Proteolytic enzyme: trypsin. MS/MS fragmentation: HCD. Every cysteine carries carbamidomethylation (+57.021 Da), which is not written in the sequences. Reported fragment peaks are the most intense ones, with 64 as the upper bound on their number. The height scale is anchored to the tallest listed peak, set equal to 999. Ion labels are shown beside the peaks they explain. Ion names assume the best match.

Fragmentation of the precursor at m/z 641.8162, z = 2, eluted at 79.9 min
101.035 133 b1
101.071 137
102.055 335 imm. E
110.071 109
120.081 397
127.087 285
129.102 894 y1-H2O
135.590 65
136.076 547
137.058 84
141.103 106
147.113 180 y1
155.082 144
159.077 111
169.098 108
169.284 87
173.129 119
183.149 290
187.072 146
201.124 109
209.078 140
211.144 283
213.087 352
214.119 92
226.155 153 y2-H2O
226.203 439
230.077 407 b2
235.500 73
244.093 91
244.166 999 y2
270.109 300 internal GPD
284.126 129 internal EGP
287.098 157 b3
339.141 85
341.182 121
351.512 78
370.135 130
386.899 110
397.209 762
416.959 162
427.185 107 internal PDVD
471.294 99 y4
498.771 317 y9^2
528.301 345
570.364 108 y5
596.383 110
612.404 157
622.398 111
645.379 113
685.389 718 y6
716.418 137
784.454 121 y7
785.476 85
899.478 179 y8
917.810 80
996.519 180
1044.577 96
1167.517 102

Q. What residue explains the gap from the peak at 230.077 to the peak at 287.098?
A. A residue mass of 57.021, that of glycine (G), matches the observed gap of 57.021.

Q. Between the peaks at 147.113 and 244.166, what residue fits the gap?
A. A difference of 97.053 is observed; it matches proline (P), residue mass 97.053.

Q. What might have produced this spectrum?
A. [Carbamyl]-GEGPDVDVNLPK, almost certain

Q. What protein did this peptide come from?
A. Neuroblast differentiation-associated protein AHNAK (AHNAK, Q09666), residues 2781 to 2792.

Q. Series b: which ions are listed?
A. b1, b2 and b3.